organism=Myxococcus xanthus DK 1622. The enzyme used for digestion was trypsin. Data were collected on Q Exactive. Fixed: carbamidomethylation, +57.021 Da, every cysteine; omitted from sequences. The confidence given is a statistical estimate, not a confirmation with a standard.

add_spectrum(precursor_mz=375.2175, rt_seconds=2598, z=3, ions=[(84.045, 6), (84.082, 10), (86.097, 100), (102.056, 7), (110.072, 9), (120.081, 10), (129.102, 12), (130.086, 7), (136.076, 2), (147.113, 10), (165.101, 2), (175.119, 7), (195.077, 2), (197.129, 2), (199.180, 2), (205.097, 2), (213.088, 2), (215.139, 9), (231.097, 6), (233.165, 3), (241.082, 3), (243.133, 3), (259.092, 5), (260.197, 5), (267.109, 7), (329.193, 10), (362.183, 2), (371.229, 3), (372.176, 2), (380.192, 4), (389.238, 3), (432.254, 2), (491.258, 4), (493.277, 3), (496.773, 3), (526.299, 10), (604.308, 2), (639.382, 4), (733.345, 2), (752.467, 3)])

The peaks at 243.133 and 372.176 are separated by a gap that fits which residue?
The spacing of 129.043 matches glutamate (E), whose residue mass is 129.043.

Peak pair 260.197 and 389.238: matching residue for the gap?
Gap of 129.041 observed, consistent with residue mass 129.043 for glutamate (E).

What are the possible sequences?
{"IEELIHELK": 0.99}

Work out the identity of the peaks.
y1 147.113; y2 260.197; y3 389.238; y4 526.299; y5 639.382; y6 752.467; b2 243.133; b3 372.176; y1-H2O 129.102; y1-NH3 130.086; y3-H2O 371.229; y7-H2O^2 432.254; y8-H2O^2 496.773; a2 215.139; int EE-CO 231.097; int EE-H2O 241.082; int EE 259.092; int HE 267.109; int IHE-H2O 362.183; int IHE 380.192; int ELIH 493.277; E-H2O immonium 84.045; K-NH3 immonium 84.082; L/I immonium 86.097; E immonium 102.056; H immonium 110.072

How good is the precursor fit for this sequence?
With a calculated m/z of 375.2168, the error comes to +2.0 ppm.

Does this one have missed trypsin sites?
There are none.

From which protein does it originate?
Phosphate import ATP-binding protein PstB (pstB, Q1D320), residues 182 to 190.